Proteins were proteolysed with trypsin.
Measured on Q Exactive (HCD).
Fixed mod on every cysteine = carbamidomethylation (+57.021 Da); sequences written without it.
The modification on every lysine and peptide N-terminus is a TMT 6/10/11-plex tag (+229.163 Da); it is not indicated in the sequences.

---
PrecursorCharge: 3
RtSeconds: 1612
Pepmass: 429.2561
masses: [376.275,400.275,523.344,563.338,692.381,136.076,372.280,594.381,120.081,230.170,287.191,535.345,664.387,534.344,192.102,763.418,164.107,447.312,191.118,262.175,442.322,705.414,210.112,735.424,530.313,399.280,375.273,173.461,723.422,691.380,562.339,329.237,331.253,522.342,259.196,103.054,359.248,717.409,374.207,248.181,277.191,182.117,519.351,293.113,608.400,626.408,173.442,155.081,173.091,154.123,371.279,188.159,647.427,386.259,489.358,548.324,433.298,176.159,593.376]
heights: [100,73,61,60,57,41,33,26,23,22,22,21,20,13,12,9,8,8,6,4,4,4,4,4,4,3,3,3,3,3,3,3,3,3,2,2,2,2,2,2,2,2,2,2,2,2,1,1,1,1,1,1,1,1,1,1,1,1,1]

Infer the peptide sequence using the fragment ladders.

With a charge of 3+, the precursor at m/z 429.2561 amounts to 1284.746 Da as a neutral molecule.

Stepping through the y ions from the C-terminus, beginning from water plus a proton (19.018):
y1 376.275: +357.257 = K(+229.16)
y2 523.344: +147.069 = F
y3 594.381: +71.037 = A
y4 723.422: +129.041 = E
Gap from the last y ion to MH+: 562.33 = residues left unassigned

b-ion series, N-terminus onward, starting at 1.007 (a proton):
b1 287.191: +286.184 = G with the terminal +229.16
b2 400.275: +113.084 = L/I
b3 563.338: +163.063 = Y
b4 692.381: +129.043 = E
b5 763.418: +71.037 = A
From the end of the b ladder to the whole peptide (MH+, less water): 504.33 = a gap that may be F + K(+229.16) (this step gives no order)

The matched peptide is GIYEAFK, calculated mass 1284.748 Da. The masses do not tell L from I, so that choice is not read from the ladders.

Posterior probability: 99%
Explained peaks: 120.08 is F immonium; 136.08 is Y immonium; 230.17 is intact tag; 259.20 is a1; 262.18 is y2^2; 287.19 is b1; 293.11 is int YE; 359.25 is y1-NH3; 372.28 is a2; 376.28 is y1; 400.28 is b2; 523.34 is y2; 535.35 is a3; 563.34 is b3; 594.38 is y3; 664.39 is a4; 692.38 is b4; 705.41 is y4-H2O; 723.42 is y4; 735.42 is a5; 763.42 is b5